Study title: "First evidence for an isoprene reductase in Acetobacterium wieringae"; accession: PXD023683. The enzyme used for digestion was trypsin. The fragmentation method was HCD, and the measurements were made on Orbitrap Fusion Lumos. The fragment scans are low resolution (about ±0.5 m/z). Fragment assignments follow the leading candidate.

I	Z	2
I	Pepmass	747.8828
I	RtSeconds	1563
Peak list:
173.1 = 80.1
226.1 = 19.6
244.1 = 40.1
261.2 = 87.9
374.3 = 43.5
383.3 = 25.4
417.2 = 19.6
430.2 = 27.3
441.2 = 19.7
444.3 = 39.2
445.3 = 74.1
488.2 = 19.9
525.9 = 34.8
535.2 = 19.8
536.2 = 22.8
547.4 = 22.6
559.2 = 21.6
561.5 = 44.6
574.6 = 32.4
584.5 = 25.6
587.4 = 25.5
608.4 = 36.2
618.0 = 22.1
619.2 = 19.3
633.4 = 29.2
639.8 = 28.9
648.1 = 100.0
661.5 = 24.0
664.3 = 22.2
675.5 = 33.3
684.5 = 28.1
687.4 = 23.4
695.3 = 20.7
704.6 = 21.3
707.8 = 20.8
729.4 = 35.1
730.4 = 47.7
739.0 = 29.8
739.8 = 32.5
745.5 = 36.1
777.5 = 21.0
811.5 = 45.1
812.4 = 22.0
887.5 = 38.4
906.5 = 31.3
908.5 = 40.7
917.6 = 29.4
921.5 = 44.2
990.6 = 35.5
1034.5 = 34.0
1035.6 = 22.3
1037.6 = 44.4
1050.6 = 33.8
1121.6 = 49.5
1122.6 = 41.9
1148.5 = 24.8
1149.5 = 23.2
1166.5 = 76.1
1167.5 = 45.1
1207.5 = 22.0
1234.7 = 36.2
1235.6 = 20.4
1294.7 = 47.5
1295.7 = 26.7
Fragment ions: y2 +NK = 261.2 | y3 +I = 374.3 | y4 +A = 445.3 | y5 +Y = 608.4 | y6 +H = 745.5 | y7 +Y = 908.5 | y8 +E = 1037.6 | y9 +E = 1166.5 | y10 +K = 1294.7 | y10^2+ = 648.1 | y11^2+ +L = 704.6 | b5 = 587.4 | b7 +YH = 887.5 | b7^2+ = 444.3 | b8 +Y = 1050.6 | b8^2+ = 525.9 | b9 +A = 1121.6 | b9^2+ = 561.5 | b10 +I = 1234.7 | b10^2+ = 618.0 | y9-18 = 1148.5 | b4-17 = 441.2 | a2 = 173.1 | a4 = 430.2 | parent-18^2+ = 739.0 | b9 M+1 = 1122.6 | y9 M+1 = 1167.5 | b10 M+1 = 1235.6 | y10 M+1 = 1295.7
Best match: SLKEEYHYAINK
Assignment confidence: 0.99
Monoisotopic mass: 1493.7514 Da | Matched intensity: 56% | Observed mass: 1493.751 Da